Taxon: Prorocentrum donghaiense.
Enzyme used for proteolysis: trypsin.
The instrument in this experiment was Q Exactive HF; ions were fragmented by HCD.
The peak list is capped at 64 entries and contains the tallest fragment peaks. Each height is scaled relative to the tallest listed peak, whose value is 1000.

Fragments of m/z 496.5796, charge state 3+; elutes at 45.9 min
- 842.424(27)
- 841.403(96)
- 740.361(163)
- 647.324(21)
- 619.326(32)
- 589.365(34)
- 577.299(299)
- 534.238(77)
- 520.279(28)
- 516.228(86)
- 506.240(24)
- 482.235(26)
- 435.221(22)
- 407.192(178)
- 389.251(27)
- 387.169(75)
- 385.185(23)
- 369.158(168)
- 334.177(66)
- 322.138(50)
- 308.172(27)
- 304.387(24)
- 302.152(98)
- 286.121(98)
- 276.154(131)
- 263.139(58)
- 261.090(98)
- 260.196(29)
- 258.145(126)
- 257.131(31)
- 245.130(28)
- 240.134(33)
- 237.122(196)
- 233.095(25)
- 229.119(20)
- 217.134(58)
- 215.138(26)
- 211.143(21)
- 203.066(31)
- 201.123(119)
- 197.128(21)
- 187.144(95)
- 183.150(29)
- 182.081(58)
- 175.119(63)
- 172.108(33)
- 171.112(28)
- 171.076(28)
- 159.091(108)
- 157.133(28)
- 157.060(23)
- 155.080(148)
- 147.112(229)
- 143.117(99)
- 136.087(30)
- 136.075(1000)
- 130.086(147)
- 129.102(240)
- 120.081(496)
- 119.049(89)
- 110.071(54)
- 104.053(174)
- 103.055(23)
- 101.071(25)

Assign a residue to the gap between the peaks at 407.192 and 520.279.
Observed 113.087, residue mass 113.084, matched to leucine or isoleucine (L/I).

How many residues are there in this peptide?
Peptide length = 13 residues.

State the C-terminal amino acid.
That is lysine (K).

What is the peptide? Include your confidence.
{"FPGMTITYGLMEK": 0.99}

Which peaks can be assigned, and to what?
136.075 → immonium Y
120.081 → immonium F
577.299 → y5
129.102 → y1-18
147.112 → y1
407.192 → y3
104.053 → immonium M
740.361 → y6
155.080 → internal PG
130.086 → y1-17
276.154 → y2
258.145 → y2-18
143.117 → internal GL-28
261.090 → internal ME
302.152 → b3
286.121 → internal PGM
841.403 → y7
187.144 → internal TI-28
516.228 → b5-18
534.238 → b5
387.169 → internal PGMT
334.177 → internal YGL
217.134 → a2
322.138 → internal TYG
619.326 → a6
245.130 → b2
520.279 → y4
171.112 → internal GL
215.138 → internal TI
233.095 → internal MT
506.240 → a5
435.221 → internal ITYG
647.324 → b6
197.128 → internal TI-18

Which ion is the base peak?
The ion observed at m/z 136.075 is immonium Y. It represents the immonium ion of tyrosine.

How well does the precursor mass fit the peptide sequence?
The deviation from the calculated m/z of 496.5806 is -2.0 ppm.